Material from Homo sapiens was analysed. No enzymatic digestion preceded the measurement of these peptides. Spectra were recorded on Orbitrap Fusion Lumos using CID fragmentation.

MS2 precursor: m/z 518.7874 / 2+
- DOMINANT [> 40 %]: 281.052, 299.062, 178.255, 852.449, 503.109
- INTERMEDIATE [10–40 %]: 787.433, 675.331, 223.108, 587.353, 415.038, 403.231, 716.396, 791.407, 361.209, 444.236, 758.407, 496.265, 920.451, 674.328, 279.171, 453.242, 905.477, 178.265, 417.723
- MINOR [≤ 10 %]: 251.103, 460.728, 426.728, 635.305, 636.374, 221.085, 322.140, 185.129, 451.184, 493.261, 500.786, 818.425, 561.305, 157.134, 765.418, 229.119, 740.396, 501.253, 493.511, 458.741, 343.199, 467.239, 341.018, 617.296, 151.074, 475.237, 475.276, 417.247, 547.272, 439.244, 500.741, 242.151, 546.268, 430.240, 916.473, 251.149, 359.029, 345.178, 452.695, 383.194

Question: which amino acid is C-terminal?
The residue is leucine or isoleucine (L/I).

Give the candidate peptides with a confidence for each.
ALSEKTQFL
Match confidence: 0.99
Next best: n/a

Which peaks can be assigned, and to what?
ion	m/z
y2	279.171
y5	636.374
y6	765.418
y7	852.449
y7^2	426.728
b2	185.129
b7	758.407
b8	905.477
b8^2	453.242
y7-H2O^2	417.723
b4-H2O	383.194
b7-H2O	740.396
b8-H2O^2	444.236
a2	157.134
internal SEK	345.178
Probably co-isolated: SYAEALREV/2 at m/z 519.27, with b2 251.103, b3 322.140, y3 403.231, b4 451.184, y5 587.353, b6 635.305, y6 716.396, y7 787.433, b7 791.407, b8 920.451